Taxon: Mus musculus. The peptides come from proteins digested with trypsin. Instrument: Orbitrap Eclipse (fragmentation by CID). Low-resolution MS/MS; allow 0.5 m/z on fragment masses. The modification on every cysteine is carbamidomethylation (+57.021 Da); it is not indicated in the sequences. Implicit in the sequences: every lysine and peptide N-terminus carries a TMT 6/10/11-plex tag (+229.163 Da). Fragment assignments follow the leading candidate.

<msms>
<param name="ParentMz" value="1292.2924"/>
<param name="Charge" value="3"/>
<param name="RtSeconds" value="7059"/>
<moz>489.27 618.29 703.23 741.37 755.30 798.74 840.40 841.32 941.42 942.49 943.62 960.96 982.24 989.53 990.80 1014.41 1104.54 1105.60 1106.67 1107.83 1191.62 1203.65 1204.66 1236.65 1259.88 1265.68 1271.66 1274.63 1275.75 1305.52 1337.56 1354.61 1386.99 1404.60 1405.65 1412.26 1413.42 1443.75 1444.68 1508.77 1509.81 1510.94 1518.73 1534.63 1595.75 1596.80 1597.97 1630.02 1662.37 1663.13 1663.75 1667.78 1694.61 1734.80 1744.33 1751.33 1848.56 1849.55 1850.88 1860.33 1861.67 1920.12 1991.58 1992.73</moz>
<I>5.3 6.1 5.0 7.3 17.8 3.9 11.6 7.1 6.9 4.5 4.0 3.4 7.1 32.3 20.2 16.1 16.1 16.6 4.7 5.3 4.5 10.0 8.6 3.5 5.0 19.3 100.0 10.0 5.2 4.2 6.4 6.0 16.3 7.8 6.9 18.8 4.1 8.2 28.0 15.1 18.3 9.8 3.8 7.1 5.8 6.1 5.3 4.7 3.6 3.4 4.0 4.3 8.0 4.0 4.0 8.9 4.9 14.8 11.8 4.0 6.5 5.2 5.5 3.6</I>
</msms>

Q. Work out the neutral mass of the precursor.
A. A neutral mass of 3873.855 Da follows from (m/z − 1.00728) × 3.

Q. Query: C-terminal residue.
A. K = lysine.

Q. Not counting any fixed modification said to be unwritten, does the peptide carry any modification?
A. Yes, namely oxidation on M17.

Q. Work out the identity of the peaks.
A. 489.27 y2, 618.29 y3, 989.53 y7, 1203.65 y9, 1274.63 y10, 1508.77 y12, 1595.75 y13, 1014.41 y18(2+), 1518.73 y27(2+), 741.37 b4, 840.40 b5, 941.42 b6, 1191.62 b8, 1305.52 b9, 1404.60 b10, 1443.75 b25(2+), 1104.54 y8 or b7, 841.32 b5 isotope, 942.49 b6 isotope, 1204.66 y9 isotope, 1275.75 y10 isotope, 1405.65 b10 isotope, 1596.80 y13 isotope

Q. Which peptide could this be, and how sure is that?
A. CFGFVTYSNVEEADAAM[Oxidation]AASPHAVDGNTVELK
Confidence in the match: 0.99

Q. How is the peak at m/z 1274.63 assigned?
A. m/z 1274.63, ion y10, the last 10 residues (AVDGNTVELK), charge 1+.